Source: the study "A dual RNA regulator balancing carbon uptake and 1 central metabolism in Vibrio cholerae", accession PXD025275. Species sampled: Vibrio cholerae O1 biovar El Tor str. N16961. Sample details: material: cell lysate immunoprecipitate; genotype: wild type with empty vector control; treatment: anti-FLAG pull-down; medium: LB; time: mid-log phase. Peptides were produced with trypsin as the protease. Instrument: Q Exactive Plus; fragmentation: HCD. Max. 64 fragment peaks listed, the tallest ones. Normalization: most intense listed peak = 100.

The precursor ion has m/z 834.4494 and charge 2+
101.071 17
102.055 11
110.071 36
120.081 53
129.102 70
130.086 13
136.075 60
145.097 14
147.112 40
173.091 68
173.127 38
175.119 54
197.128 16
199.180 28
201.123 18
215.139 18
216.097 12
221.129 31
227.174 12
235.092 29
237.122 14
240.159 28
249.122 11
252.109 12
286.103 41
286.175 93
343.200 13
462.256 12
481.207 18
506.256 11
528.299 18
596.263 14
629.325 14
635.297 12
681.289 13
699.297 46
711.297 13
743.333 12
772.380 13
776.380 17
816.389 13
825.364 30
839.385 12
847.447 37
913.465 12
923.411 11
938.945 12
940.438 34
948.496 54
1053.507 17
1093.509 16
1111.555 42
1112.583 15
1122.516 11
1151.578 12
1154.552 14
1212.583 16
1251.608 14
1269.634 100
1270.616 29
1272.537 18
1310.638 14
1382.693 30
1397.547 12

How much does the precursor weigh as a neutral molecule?
1666.884 Da, calculated as (m/z − 1.00728) × 2.

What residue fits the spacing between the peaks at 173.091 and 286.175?
Between the peaks lies a gap of 113.084, matching leucine or isoleucine (L/I), for which the residue mass is 113.084.

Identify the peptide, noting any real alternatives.
TAILGTYTANTVDVTK
Match confidence: very high

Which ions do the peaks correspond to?
y1-H2O+ 129.102
y1-NH3+ 130.086
imm(Y) 136.075
a2+ 145.097
y1+ 147.112
b2+ 173.091
b3+ 286.175
y4+ 462.256
y8+ 847.447
y9+ 948.496
y10+ 1111.555
y12-H2O+ 1251.608
y12+ 1269.634
y13+ 1382.693

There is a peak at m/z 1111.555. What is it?
m/z 1111.555 is due to y10+, that is, the last 10 residues (YTANTVDVTK), charge 1+.

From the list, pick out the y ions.
y1, y4, y8, y9, y10, y12 and y13.

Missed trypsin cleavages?
None present.